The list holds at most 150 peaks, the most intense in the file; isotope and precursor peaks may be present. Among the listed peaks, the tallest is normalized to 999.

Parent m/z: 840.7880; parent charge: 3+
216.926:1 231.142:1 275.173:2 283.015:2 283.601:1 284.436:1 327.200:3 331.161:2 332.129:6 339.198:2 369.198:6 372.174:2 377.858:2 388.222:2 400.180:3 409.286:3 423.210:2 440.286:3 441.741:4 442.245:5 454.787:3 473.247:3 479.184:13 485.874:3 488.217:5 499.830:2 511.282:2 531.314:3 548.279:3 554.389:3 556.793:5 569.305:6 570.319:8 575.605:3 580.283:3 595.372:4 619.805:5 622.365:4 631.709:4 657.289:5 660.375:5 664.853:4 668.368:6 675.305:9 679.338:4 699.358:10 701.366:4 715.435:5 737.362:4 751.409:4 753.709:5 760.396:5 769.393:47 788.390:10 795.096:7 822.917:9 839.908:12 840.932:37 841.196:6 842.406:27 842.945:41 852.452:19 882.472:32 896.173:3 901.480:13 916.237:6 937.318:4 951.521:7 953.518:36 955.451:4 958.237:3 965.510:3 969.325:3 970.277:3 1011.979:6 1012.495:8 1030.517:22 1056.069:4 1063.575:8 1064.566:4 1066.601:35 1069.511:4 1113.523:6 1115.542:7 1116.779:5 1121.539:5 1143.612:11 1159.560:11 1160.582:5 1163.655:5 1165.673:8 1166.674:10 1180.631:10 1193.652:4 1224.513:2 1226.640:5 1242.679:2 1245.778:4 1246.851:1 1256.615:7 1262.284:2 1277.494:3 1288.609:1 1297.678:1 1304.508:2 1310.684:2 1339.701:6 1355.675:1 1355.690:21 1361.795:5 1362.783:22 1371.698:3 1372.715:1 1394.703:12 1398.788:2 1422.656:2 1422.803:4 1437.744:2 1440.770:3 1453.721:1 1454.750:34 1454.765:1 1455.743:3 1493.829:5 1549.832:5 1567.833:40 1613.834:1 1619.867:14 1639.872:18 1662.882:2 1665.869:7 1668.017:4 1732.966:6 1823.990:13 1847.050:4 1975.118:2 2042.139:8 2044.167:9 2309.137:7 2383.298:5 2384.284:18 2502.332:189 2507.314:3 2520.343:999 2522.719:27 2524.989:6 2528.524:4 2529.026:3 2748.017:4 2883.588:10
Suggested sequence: HPDEPVLLEEPVVLALAEK(lac)HGR (confidence 85%)
Mods: lactylation on K19; Chemical formula: C113H182N30O35; Mass error: +1.5 ppm; Matched intensity: 64%; Cleavages seen: 16 of 21; Protein's organism: Mus musculus; Precursor neutral mass: 2519.342 Da; Order taken from the database: D3-E4, P5-V6, A17-E18, H20-R22
Peak labels: 332.129 = b3-H2O, 369.198 = y3, 441.741 = y7 2+, 442.245 = b8-H2O 2+, 479.184 = b4, 569.305 = y4, 580.283 = b10 2+, 619.805 = b11-H2O 2+, 657.289 = b6-H2O, 675.305 = b6, 760.396 = a7, 769.393 = y6, 788.390 = b7, 795.096 = y21 3+, 882.472 = y7, 901.480 = b8, 953.518 = y8, 1012.495 = b9-H2O, 1030.517 = b9, 1066.601 = y9, 1143.612 = y20 2+, 1159.560 = b10, 1165.673 = y10, 1166.674 = y10 isotope, 1256.615 = b11, 1355.690 = b12, 1361.795 = y12, 1454.750 = b13, 1455.743 = b13 isotope, 1549.832 = b14-H2O, 1567.833 = b14, 1619.867 = y14, 1732.966 = y15, 2042.139 = y18, 2383.298 = y21, 2520.343 = precursor

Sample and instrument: Taxon: Mus musculus. Conditions of this sample: material: kidney. Proteolysis was carried out with trypsin. Instrument used: timsTOF Pro. Fragments with a clear isotope pattern were recalculated as singly charged ions.